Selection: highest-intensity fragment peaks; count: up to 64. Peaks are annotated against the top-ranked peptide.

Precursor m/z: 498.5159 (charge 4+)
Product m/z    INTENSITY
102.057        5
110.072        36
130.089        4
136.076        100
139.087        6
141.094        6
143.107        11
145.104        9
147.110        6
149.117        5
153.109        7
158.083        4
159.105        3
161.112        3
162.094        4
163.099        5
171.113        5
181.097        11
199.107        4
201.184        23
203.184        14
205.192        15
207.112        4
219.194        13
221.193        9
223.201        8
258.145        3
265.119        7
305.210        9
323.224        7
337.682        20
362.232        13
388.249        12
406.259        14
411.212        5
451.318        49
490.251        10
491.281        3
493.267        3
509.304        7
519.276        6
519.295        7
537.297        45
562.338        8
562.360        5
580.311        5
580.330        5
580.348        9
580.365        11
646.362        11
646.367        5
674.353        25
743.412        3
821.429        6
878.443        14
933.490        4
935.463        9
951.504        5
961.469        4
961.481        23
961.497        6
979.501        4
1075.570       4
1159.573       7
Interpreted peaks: 451.318 [y1 +K[iTRAQ8plex]]; 580.365 [y2 +E]; 743.412 [y3 +Y]; 406.259 [b1 +[iTRAQ8plex]-T]; 537.297 [b2 +M]; 674.353 [b3 +H]; 337.682 [b3^2]; 821.429 [b4 +F]; 411.212 [b4^2]; 878.443 [b5 +G]; 979.501 [b6 +T]; 490.251 [b6^2]; 562.360 [y2-H2O]; 519.295 [b2-H2O]; 961.481 [b6-H2O]; 1159.573 [b8-H2O]; 509.304 [a2]; 646.367 [a3]; 951.504 [a6]; 171.113 [TP-CO internal]; 181.097 [TP-H2O internal]; 199.107 [TP internal]; 110.072 [H immonium]; 136.076 [Y immonium]; 305.210 [intact tag]
Sequence: [iTRAQ8plex]-TMHFGTPTAYEK[iTRAQ8plex] (confidence 0.99)
Calculated mass: 1990.0444 Da | Mass error: -4.9 ppm | Intensity explained: 60% | Bonds covered: 9 of 11 | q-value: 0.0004 | Protein: X-prolyl aminopeptidase 1 (XPNPEP1, A0ABI7W044) | Residues: 478-489 | Order taken from the database: P7-A9

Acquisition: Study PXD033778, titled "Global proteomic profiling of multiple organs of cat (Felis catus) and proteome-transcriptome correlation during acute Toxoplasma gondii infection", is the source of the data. Organism: Felis catus. The sample: time: 7 days post-infection. The digesting enzyme was trypsin. The instrument in this experiment was TripleTOF 5600.